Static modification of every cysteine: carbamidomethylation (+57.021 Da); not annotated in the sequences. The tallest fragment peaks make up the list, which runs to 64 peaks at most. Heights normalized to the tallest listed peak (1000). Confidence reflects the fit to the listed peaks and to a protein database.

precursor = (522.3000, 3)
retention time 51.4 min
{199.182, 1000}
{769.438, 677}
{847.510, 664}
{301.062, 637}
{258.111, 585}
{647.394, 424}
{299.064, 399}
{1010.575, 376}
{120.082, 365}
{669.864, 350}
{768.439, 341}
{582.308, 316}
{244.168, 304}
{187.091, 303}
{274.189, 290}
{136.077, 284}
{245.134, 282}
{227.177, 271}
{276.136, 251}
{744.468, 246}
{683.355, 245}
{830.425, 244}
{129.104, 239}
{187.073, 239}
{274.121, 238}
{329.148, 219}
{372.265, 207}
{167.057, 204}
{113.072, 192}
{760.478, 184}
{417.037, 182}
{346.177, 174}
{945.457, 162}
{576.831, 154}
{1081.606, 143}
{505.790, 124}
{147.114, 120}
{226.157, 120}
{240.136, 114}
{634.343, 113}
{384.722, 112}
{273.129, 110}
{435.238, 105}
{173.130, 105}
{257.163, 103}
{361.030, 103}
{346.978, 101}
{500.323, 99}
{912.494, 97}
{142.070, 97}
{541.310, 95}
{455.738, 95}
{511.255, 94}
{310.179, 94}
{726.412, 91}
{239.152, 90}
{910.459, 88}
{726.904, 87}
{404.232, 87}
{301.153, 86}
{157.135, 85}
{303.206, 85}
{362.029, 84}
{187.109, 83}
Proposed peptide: IIADAAYSIFQKPK (99%)
Share of listed intensity explained: 46% | Observed mass: 1563.878 Da
Fragment annotation:
147.11 → y1
244.17 → y2
372.27 → y3
500.32 → y4
647.39 → y5
760.48 → y6
847.51 → y7
1010.58 → y8
505.79 → y8++
1081.61 → y9
541.31 → y9++
576.83 → y10++
634.34 → y11++
669.86 → y12++
227.18 → b2
129.10 → y1-H2O
226.16 → y2-H2O
199.18 → a2
258.11 → int. ADA
329.15 → int. ADAA
404.23 → int. FQK
120.08 → imm(F)
136.08 → imm(Y)

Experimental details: The origin of the sample is Homo sapiens. Fragmented using HCD.